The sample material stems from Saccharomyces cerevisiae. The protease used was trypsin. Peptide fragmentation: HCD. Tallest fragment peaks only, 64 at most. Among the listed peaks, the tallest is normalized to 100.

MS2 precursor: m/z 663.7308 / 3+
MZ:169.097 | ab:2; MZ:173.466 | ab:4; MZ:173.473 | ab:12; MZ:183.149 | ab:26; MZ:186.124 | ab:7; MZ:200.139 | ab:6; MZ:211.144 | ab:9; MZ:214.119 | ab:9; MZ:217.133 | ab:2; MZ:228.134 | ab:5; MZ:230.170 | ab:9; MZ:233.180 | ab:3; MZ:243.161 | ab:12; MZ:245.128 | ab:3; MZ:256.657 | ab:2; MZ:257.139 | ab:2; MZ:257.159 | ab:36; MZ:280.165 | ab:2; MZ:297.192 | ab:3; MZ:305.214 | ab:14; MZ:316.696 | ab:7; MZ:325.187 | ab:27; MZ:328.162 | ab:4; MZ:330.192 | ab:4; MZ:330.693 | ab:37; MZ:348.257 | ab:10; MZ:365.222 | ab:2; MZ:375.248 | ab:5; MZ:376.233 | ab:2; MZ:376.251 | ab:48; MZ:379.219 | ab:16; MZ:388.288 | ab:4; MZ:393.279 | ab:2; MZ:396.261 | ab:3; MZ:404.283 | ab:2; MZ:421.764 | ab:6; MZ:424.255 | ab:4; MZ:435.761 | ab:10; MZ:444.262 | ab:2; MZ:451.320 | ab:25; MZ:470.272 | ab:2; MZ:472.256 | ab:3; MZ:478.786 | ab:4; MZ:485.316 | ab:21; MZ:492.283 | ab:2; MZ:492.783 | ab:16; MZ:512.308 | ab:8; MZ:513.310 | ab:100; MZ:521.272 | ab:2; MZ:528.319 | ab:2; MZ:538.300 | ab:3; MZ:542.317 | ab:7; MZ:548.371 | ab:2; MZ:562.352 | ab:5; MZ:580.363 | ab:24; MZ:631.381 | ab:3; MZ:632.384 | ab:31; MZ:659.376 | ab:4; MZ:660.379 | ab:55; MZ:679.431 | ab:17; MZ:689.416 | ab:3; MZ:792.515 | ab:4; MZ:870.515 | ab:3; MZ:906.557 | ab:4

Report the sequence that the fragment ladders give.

The precursor's neutral mass is 1988.171 Da, given m/z 663.7308 and charge 3+.

The y series is read from the C-terminus and starts from water plus a proton (19.018):
y1 451.320: +432.302 = K(+304.21)
y2 580.363: +129.043 = E
y3 679.431: +99.068 = V
y4 792.515: +113.084 = L/I
y5 906.557: +114.042 = N
Difference between MH+ and the last y ion: 1082.62 = an unresolved gap

b series from the N-terminal end, starting value H+ (1.007):
b1 376.251: +375.244 = A with the terminal +304.21
b2 513.310: +137.059 = H
b3 660.379: +147.069 = F
b5 870.515: +210.136 = tentatively L/I + P, order unknown

Between the cleavages of b 870.515 and y 906.557, by the precursor mass: 213.11 = tentatively G + R, or N + V, order unknown

These steps get as far as (itraq8)-AHF[210.136][213.11]NLVEK(itraq8), leaving the gaps open. I and L are not distinguished.

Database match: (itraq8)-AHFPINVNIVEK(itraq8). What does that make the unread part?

- PI: calculated 210.137, observed 210.136
- NV: calculated 213.111, observed 213.11
Its calculated mass is 1988.167 Da, and the precursor gives 1988.171.

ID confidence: very high, 99%
Identified fragments:
y1	451.320
y2	580.363
y3	679.431
y4	792.515
y5	906.557
b1	376.251
b2	513.310
b2²⁺	257.159
b3	660.379
b3²⁺	330.693
b4²⁺	379.219
b5	870.515
b5²⁺	435.761
b6²⁺	492.783
b7²⁺	542.317
y2-H2O	562.352
a1	348.257
a2	485.316
a3	632.384
internal PI-CO	183.149
internal NV-CO	186.124
internal IN-CO	200.139
internal PI	211.144
internal NV	214.119
internal FP-CO	217.133
internal IN	228.134
internal FP	245.128
internal PIN	325.187
internal NVN	328.162
internal PINV	424.255
internal FPIN	472.256
internal PINVN	538.300
tag ion	305.214